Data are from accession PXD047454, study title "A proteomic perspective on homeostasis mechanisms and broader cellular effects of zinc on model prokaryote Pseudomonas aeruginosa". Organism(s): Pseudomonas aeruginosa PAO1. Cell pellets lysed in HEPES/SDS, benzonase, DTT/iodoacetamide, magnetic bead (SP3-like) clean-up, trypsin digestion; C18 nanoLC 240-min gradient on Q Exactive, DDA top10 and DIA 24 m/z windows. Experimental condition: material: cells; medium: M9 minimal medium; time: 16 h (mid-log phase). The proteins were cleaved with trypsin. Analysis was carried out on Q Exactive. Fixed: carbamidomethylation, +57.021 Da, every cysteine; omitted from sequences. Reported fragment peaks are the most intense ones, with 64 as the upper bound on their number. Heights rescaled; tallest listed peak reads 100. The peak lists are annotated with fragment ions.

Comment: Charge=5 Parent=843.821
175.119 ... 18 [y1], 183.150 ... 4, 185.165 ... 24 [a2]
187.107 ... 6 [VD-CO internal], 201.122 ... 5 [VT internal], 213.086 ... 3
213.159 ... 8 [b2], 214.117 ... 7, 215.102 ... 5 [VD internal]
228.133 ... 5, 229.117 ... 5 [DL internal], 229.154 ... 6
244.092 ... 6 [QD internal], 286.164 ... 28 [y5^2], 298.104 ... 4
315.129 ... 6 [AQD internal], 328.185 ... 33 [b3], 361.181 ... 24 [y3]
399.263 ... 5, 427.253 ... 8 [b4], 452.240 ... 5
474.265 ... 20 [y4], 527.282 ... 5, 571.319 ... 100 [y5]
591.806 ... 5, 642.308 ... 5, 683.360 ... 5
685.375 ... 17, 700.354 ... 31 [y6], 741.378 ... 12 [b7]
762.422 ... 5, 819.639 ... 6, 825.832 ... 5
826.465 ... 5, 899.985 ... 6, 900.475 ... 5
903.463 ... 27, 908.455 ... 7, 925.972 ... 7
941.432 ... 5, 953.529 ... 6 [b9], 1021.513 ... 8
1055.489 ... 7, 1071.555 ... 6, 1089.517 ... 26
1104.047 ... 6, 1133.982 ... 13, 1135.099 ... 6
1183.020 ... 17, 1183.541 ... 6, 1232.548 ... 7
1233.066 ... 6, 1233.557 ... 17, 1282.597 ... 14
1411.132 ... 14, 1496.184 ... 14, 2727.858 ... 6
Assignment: LVDVAQDLVVTEIDCGTEHGLLM[Oxidation]SPHIEGGDVVEPLGER, probability 90%
PTMs: oxidation on M23; Molecular formula: C180H292N48O64S2; Calculated monoisotopic mass: 4214.0511 Da; Explained intensity: 51%; Cleavages seen: 10 of 38; Observed mass: 4214.069 Da